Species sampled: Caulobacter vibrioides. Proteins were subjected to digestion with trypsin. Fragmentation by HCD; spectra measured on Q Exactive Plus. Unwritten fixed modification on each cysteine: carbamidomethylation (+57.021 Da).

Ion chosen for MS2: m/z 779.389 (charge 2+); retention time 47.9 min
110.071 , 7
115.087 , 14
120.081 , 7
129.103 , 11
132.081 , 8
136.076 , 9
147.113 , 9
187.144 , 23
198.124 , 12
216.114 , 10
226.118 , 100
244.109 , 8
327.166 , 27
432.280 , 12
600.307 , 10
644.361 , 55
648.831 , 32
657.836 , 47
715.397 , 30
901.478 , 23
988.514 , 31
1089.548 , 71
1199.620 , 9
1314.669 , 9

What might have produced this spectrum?
GWPQTSWAPDATLK
Match confidence: confident, 99%

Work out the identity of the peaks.
129.103 (y1-H2O), 147.113 (y1), 198.124 (PQ-CO internal), 216.114 (a2), 226.118 (PQ internal), 244.109 (b2), 327.166 (PQT internal), 432.280 (y4), 600.307 (y11-H2O 2+), 644.361 (y6), 648.831 (y12-H2O 2+), 657.836 (y12 2+), 715.397 (y7), 901.478 (y8), 988.514 (y9), 1089.548 (y10), 1199.620 (y11-H2O), 1314.669 (y12)

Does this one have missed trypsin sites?
No missed sites.